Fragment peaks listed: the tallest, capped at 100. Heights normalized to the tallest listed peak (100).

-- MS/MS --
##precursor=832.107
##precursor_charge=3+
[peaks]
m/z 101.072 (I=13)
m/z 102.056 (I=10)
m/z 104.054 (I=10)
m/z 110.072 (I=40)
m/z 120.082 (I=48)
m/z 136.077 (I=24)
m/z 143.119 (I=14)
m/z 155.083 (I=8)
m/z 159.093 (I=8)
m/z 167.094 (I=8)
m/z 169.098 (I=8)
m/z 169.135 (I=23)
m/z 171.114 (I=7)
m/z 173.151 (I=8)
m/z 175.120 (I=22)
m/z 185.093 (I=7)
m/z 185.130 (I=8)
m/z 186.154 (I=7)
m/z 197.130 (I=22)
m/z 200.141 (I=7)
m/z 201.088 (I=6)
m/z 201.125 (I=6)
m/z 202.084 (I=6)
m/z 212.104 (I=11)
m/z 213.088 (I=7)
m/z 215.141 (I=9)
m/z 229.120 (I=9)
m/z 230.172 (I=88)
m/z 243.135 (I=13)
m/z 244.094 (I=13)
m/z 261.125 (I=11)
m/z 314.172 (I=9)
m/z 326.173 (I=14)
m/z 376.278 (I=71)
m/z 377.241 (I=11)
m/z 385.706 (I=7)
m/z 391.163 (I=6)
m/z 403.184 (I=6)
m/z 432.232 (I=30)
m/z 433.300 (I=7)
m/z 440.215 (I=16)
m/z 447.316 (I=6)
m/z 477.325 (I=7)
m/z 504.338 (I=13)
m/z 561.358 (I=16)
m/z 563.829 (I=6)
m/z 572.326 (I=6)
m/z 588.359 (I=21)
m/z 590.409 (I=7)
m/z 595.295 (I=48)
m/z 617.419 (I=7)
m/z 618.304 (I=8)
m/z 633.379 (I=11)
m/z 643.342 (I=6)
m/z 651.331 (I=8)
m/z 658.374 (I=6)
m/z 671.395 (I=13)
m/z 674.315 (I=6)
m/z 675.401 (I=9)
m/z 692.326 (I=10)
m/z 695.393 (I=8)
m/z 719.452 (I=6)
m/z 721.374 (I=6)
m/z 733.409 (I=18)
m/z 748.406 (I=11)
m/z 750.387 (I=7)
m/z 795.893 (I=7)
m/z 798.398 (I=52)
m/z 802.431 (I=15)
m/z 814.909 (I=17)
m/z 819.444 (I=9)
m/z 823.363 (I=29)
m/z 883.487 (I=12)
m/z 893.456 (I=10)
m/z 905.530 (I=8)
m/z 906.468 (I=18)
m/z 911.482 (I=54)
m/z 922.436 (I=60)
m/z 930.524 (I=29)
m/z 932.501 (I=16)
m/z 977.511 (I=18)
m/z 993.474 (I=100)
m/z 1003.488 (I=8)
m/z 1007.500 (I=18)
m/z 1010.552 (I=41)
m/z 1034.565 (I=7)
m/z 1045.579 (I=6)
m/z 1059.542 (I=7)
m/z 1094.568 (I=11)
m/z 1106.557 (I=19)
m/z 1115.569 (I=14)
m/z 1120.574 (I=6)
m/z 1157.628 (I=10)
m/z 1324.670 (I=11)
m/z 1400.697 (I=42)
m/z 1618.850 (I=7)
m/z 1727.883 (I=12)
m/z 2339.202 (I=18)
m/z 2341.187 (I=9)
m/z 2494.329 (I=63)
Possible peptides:
1. [TMT6plex]-FAGIDVFDIELDARDPDK[TMT6plex] 85%
Chemical formula: C107[13C]8H178N24[15N]2O35 | Theoretical neutral mass: 2493.3157 Da | Bonds covered: 6 of 17 | Organism: Cupriavidus necator | Neutral mass: 2493.299 Da | Residues the ladder does not order: A2-D5, V6-D8, I9-D12, A13-D15, P16-D17
Labelled peaks:
| m/z | ion |
|---|---|
| 230.17 | tag ion |
| 376.28 | y1 |
| 2494.33 | precursor |
| 120.08 | Imm-F |
| 930.52 | y6 |
| 588.36 | y3 |
| 733.41 | b5 |
| 377.24 | b1 |
| 1094.57 | b8 |
| 102.06 | Imm-E |
| 1059.54 | y17 2+ |

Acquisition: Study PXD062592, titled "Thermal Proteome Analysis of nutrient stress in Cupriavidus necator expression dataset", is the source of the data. organism=Cupriavidus necator H16. Sample details: strain: H16; material: cells. The digesting enzyme was trypsin. Instrument of acquisition: Q Exactive. Peaks come from MaxQuant's processed lists, in which most multiply charged fragments are given as 1+.